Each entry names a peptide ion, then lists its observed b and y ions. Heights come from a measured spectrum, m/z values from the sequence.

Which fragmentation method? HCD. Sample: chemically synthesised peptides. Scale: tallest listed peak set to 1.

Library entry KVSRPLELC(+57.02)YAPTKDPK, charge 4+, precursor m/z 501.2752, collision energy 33
[
* 147.113/0.262 (y1)
* 228.171/0.022 (b2)
* 236.156/0.008 (b4^2+)
* 244.166/1.000 (y2)
* 343.198/0.064 (y6^2+)
* 359.193/0.041 (y3)
* 361.871/0.006 (b9^3+)
* 378.716/0.005 (y7^2+)
* 405.745/0.067 (b7^2+)
* 462.287/0.213 (b8^2+)
* 471.304/0.075 (b4)
* 487.287/0.029 (y4)
* 542.303/0.389 (b9^2+)
* 586.978/0.109 (b15^3+)
* 588.335/0.053 (y5)
* 592.310/0.013 (y15^3+)
* 623.834/0.109 (b10^2+)
* 625.333/0.015 (y16^3+)
* 659.353/0.061 (b11^2+)
* 685.388/0.279 (y6)
* 756.425/0.020 (y7)
* 758.403/0.025 (b13^2+)
* 766.395/0.096 (y13^2+)
* 810.483/0.034 (b7)
* 923.567/0.028 (b8)
* 1083.598/0.014 (b9)
* 1246.661/0.007 (b10)
* 1317.698/0.006 (b11)
]

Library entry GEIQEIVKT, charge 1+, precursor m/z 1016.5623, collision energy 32
[
* 187.071/0.275 (b2)
* 248.160/0.281 (y2)
* 300.155/0.321 (b3)
* 347.229/0.132 (y3)
* 428.214/0.203 (b4)
* 460.313/0.131 (y4)
* 557.257/1.000 (b5)
* 589.356/0.100 (y5)
* 717.414/0.093 (y6)
* 769.409/0.197 (b7)
]

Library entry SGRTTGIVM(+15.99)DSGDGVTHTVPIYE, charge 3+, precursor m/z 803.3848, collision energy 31
[
* 145.061/0.005 (b2)
* 148.060/0.318 (y1)
* 301.162/0.019 (b3)
* 311.124/1.000 (y2)
* 337.185/0.016 (b7^2+)
* 386.719/0.039 (b8^2+)
* 402.210/0.008 (b4)
* 424.208/0.013 (y3)
* 460.237/0.038 (b9^2+)
* 503.257/0.035 (b5)
* 517.750/0.032 (b10^2+)
* 521.261/0.395 (y4)
* 560.279/0.029 (b6)
* 561.266/0.042 (b11^2+)
* 620.329/0.011 (y5)
* 647.291/0.011 (b13^2+)
* 673.363/0.179 (b7)
* 675.801/0.017 (b14^2+)
* 725.336/0.012 (b15^2+)
* 772.431/0.166 (b8)
* 775.859/0.022 (b16^2+)
* 844.389/0.127 (b17^2+)
* 894.913/0.371 (b18^2+)
* 919.467/0.042 (b9)
* 944.447/0.322 (b19^2+)
* 959.483/0.023 (y8)
* 992.973/0.074 (b20^2+)
* 1034.494/0.061 (b10)
* 1049.515/0.198 (b21^2+)
* 1121.526/0.014 (b11)
* 1230.600/0.014 (y11)
* 1287.622/0.014 (y12)
* 1293.574/0.043 (b13)
* 1449.664/0.032 (b15)
* 1550.712/0.036 (b16)
]

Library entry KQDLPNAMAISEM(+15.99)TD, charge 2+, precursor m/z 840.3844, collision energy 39
[
* 134.045/0.300 (y1)
* 235.092/1.000 (y2)
* 257.161/0.308 (b2)
* 372.188/0.489 (b3)
* 382.128/0.527 (y3)
* 384.206/0.385 (b7^2+)
* 449.726/0.072 (b8^2+)
* 485.272/0.463 (b4)
* 511.170/0.050 (y4)
* 696.367/0.304 (b6)
* 767.405/0.790 (b7)
* 898.445/0.413 (b8)
* 969.482/0.727 (b9)
* 1082.566/0.126 (b10)
]

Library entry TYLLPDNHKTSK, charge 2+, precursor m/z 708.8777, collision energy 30
[
* 147.113/0.025 (y1)
* 234.145/0.015 (y2)
* 265.118/0.630 (b2)
* 335.193/0.033 (y3)
* 378.202/0.656 (b3)
* 463.287/0.046 (y4)
* 463.738/0.176 (y8^2+)
* 491.286/0.050 (b4)
* 520.280/0.100 (y9^2+)
* 576.822/0.058 (y10^2+)
* 600.346/0.025 (y5)
* 658.354/0.011 (y11^2+)
* 714.389/0.056 (y6)
* 829.416/0.023 (y7)
* 926.469/1.000 (y8)
* 1039.553/0.163 (y9)
* 1082.563/0.012 (b9)
* 1152.637/0.123 (y10)
]